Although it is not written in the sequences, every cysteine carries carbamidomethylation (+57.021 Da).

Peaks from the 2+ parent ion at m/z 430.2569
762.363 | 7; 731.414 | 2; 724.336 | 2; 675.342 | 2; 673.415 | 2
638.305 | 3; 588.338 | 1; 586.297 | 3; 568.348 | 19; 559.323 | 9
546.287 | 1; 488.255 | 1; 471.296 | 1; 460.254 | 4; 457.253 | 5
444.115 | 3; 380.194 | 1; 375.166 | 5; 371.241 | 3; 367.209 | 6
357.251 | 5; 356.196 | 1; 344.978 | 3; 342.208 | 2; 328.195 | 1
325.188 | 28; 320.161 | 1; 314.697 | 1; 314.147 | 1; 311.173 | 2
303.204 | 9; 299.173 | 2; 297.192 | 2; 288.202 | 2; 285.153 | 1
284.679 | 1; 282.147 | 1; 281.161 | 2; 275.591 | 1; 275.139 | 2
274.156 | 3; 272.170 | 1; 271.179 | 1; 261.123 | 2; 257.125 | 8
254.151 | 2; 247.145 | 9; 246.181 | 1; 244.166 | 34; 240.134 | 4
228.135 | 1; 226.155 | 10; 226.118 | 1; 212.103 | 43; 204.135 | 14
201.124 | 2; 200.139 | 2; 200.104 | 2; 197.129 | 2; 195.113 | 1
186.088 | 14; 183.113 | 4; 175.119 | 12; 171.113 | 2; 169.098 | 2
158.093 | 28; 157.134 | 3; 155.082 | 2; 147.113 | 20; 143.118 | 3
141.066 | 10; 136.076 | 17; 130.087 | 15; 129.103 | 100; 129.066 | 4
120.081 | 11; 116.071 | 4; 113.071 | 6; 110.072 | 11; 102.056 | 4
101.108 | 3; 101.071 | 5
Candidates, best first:
- KYPNLPK (near certain)
Modifications: none | Formula: C41H66N10O10 | Theoretical neutral mass: 858.4963 Da | Mass error: +3.4 ppm | Matched intensity: 47% | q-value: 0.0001 | Precursor neutral mass: 858.499 Da
Fragment annotation:
mz,ion
101.11,a1
129.10,y1-18
130.09,y1-17
136.08,imm(Y)
147.11,y1
226.16,y2-18
244.17,y2
274.16,b2-18
275.14,b2-17
284.68,y5^2
325.19,internal-PNL
357.25,y3
375.17,internal-YPN
471.30,y4
488.26,internal-YPNL
568.35,y5
731.41,y6

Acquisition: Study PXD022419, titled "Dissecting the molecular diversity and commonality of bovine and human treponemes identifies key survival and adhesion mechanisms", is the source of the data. Recorded for this sample: material: cell pellet. Protein digestion was performed with trypsin. Which instrument? Q Exactive.